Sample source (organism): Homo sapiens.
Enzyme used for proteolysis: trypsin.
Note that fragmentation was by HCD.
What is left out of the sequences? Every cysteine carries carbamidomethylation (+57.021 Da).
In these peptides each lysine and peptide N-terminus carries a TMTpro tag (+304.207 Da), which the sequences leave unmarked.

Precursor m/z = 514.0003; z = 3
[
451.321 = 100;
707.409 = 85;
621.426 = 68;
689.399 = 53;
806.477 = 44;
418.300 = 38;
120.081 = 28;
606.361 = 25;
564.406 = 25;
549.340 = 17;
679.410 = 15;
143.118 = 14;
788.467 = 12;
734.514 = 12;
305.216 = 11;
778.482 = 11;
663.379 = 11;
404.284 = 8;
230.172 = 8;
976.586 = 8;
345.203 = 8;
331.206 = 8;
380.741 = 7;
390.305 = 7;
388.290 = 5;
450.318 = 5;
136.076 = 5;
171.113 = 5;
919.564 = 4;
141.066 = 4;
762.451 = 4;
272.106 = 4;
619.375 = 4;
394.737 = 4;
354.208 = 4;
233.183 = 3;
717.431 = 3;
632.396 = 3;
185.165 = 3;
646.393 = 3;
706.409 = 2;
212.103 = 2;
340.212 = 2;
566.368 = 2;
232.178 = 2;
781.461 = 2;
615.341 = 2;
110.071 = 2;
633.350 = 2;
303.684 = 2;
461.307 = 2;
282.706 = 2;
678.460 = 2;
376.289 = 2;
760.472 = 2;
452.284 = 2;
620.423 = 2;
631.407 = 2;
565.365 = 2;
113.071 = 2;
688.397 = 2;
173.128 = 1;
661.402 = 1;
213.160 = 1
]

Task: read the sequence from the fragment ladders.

With m/z 514.0003 and charge 3+, the precursor has a neutral mass of 1538.979 Da.

y series, reading in from the C-terminus, initial value water plus a proton (19.018):
y1 451.321: +432.303 = K(+304.21)
y2 564.406: +113.085 = L/I
y3 621.426: +57.020 = G
y4 734.514: +113.088 = L/I
Last y -> MH+ (whole peptide): 805.47 = a stretch that the mass alone does not identify

b ladder as read from the N-terminus, with a proton (1.007) as the base:
b1 418.300: +417.293 = L/I with the terminal +304.21
b2 549.340: +131.040 = M
b3 606.361: +57.021 = G
b4 707.409: +101.048 = T
b5 806.477: +99.068 = V
b6 919.564: +113.087 = L/I
b7 976.586: +57.022 = G
Beyond the last b ion, up to the whole peptide (MH+, less water): 545.39 = possibly K(+304.21) + L/I

The matched peptide is IMGTVLGIK, calculated mass 1538.972 Da. Caveat: nothing in these steps tells L from I.

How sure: 0.99
Annotated peaks: 451.32 = y1; 564.41 = y2; 282.71 = y2++; 621.43 = y3; 734.51 = y4; 418.30 = b1; 549.34 = b2; 606.36 = b3; 707.41 = b4; 806.48 = b5; 919.56 = b6; 976.59 = b7; 689.40 = b4-H2O; 788.47 = b5-H2O; 390.31 = a1; 679.41 = a4; 778.48 = a5; 143.12 = LG-CO internal; 171.11 = LG internal; 185.17 = VL-CO internal; 213.16 = VL internal; 305.22 = whole tag